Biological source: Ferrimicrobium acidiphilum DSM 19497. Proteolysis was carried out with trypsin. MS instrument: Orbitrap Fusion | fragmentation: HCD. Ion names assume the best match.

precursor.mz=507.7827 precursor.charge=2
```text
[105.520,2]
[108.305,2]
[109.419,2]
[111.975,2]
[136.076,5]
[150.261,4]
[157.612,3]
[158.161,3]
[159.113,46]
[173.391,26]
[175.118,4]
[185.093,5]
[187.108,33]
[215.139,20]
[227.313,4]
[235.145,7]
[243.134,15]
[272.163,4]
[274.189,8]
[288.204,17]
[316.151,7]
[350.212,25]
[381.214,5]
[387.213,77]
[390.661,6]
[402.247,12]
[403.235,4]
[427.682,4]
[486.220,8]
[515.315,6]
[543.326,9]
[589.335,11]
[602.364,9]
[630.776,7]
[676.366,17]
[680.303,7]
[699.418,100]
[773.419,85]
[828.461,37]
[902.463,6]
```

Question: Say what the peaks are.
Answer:
mz,ion
159.113,a2
175.118,y1
185.093,PS internal
187.108,b2
274.189,y2
316.151,b3
350.212,y6(2+)
402.247,y3
602.364,y5
699.418,y6
828.461,y7

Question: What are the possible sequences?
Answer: SVEPSLQVR
Match confidence: high

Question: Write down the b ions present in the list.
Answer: b2 and b3.